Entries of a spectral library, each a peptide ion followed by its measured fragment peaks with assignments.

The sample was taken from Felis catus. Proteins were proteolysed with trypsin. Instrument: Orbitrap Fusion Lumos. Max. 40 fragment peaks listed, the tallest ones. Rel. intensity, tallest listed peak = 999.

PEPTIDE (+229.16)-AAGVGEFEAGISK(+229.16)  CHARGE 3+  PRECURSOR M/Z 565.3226
102.054 123 Imm-E
110.071 159
120.080 554 Imm-F
136.075 52
175.118 63
185.164 54
187.071 85 GE internal
230.169 350 tag ion
244.148 277
248.180 407
277.117 154 EF internal
315.259 56
343.253 89
376.275 452 y1
377.237 59
400.274 54
429.264 116 b3
431.236 84
446.243 96
447.256 54
447.313 55
463.306 907 y2
489.358 194
528.333 353 b4
551.348 57
576.391 154 y3
585.354 154 b5
602.440 48
633.410 373 y4
672.423 71
686.402 103 a6
704.447 190 y5
710.430 47
714.396 999 b6
757.389 64
833.476 77
856.454 49
861.463 233 b7
990.508 142 b8
1118.564 135 b10
How sure: very strong, 99%

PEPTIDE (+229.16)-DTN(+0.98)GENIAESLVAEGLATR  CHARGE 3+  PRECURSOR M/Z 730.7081
102.054 63 Imm-E
120.080 39
136.075 48
175.118 108 y1
199.071 41
201.086 86 AE internal
201.122 39 SL internal
230.169 72 tag ion
270.108 87
276.166 65 y2
330.177 43 y3-NH3
347.203 70 y3
374.171 55
376.275 89
431.192 105
446.244 65 b2
473.736 72
487.734 217
508.273 55
517.308 272 y5
523.252 114
543.792 44
561.270 197 b3
618.292 106 b4
622.288 43
646.350 204 y6
717.387 517 y7
747.334 216 b5
816.455 521 y8
833.382 52 a6
861.376 999 b6
929.538 85 y9
946.462 77 a7
974.460 279 b7
1016.570 177 y10
1045.497 122 b8
1145.613 165 y11
1216.651 92 y12
1243.560 175 b10-H2O
1261.568 42 b10
How sure: very strong, 99%

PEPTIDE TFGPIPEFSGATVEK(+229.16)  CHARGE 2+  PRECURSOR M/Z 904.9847
110.071 135
155.081 265
156.076 109
183.148 323
199.107 141
211.143 61
221.128 99 a2
227.102 276
230.169 344 tag ion
235.118 106
240.170 277
242.112 115
249.122 73 b2
253.128 131
306.144 114 b3
374.170 105 PEF internal
376.275 388 y1
402.253 81
475.239 94
505.317 278 y2
515.338 167
589.260 61 PEFSGA internal
604.385 194 y3
614.405 144
638.844 77
647.847 119
698.391 64
698.892 73
705.432 262 y4
759.424 88
776.469 124 y5
833.490 218 y6
873.443 407
920.521 272 y7
1067.589 203 y8
1068.593 230 y8 isotope
1197.636 98
1276.675 95
1293.684 480 y10
1294.686 999
How sure: very strong, 99%

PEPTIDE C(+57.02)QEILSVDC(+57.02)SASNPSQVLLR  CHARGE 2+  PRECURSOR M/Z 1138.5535
106.794 98
112.451 85
120.344 94
133.043 120 a1
133.376 120
148.729 122
155.605 128
163.648 114
178.064 279
178.240 260
198.068 151
201.221 139
272.069 148 b2-NH3
289.096 466 b2
325.476 135
365.802 145
418.139 999 b3
506.347 185
531.221 234 b4
812.497 340 y7
926.542 241 y8
1013.567 225 y9
1084.621 161
1155.368 154
1331.672 194 y12
1334.334 152
1446.698 381 y13
1632.787 430 y15
1745.879 198 y16
How sure: very strong, 99%